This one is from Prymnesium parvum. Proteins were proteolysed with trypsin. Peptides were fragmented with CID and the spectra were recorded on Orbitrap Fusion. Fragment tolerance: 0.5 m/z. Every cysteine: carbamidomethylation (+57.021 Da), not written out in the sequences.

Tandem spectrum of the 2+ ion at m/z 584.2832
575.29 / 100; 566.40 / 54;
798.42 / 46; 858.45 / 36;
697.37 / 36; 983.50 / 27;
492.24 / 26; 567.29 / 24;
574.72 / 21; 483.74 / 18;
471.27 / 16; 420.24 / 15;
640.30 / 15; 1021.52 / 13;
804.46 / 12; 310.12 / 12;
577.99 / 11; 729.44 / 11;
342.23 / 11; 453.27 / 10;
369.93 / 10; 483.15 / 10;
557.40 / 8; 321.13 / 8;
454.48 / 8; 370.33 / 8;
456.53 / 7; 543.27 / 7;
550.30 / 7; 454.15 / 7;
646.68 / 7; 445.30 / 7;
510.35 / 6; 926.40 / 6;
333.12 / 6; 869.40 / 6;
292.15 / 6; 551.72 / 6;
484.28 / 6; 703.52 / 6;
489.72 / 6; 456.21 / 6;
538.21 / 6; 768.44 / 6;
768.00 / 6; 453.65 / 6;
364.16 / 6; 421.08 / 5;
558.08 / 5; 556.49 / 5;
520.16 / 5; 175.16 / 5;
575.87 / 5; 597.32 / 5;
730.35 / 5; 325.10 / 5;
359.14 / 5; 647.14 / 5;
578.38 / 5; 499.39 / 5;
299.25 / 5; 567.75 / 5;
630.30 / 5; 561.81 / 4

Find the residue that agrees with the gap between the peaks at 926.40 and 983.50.
The peaks are 57.10 apart, matching glycine (G) with residue mass 57.02.

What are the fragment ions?
175.16 y1; 333.12 y3; 420.24 y4; 640.30 y6; 697.37 y7; 798.42 y8; 869.40 y9; 926.40 y10; 983.50 y11; 492.24 y11²⁺; 299.25 b4; 370.33 b5; 471.27 b6; 453.27 b6-H2O; 510.35 b7-H2O; 342.23 a5; 575.29 p-H2O²⁺; 421.08 y4 13C

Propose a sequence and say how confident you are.
1. ALGGATGGYSTGR	fairly high

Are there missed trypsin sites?
Count: 0.

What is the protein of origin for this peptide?
Aminotransferase class I/classII large domain-containing protein (AB1Y20_004379, A0AB34IWH4), residues 278 to 290.

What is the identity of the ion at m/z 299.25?
m/z: 299.25 | Ion: b4 | Description: the first 4 residues (ALGG), charge 1+